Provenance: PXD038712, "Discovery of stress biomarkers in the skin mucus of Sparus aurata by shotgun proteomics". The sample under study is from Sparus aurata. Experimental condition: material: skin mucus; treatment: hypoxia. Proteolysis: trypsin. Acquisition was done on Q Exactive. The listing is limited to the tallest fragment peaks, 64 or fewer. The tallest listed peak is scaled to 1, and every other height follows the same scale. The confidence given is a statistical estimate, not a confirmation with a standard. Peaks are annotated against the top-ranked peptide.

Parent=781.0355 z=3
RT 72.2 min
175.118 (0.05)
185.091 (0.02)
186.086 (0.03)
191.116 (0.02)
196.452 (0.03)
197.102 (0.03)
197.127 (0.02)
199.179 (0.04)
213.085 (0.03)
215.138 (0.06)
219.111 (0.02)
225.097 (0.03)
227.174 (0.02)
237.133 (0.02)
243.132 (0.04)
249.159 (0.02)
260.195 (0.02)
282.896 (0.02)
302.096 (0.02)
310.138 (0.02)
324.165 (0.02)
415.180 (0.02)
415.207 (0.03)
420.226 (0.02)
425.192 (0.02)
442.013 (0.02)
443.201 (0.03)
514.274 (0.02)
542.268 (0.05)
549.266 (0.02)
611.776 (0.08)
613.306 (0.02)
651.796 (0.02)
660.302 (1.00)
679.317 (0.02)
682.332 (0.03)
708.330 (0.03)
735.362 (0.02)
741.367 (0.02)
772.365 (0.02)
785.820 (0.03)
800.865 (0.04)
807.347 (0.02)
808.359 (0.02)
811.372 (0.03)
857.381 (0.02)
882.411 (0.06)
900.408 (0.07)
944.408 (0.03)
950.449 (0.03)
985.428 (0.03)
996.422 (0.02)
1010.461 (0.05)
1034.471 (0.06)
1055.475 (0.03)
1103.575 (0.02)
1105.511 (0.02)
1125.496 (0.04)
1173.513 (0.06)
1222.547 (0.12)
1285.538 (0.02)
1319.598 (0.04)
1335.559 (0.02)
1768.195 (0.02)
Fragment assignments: internal-QG at 186.086 | a2 at 191.116 | internal-SH-CO at 197.102 | internal-LT-H2O at 197.127 | internal-LT at 215.138 | b2 at 219.111 | internal-SH at 225.097 | internal-HV at 237.133 | internal-EL at 243.132 | y2 at 260.195 | internal-SHV at 324.165 | a4 at 415.207 | y3 at 420.226 | b4-H2O at 425.192 | b4 at 443.201 | a5 at 514.274 | b5 at 542.268 | y4 at 549.266 | b6 at 613.306 | y5-H2O at 660.302 | y17 3+ at 679.317 | y11 2+ at 708.330 | b7 at 741.367 | y13 2+ at 800.865 | y6 at 807.347 | y15 2+ at 900.408 | y7 at 944.408 | b10 at 1055.475 | y9 at 1173.513
Ranking:
1. FASHVAQGQELTQHEEEC(cam)LK, near certain, 99%
PTMs: carbamidomethylation on C18; Formula: C99H153N29O35S; Theoretical neutral mass: 2340.0805 Da; Precursor error: +1.8 ppm; Matched intensity: 62%; Order not fixed by the main ion series: F1-A2, G8-Q9, T12-Q13, L19-K20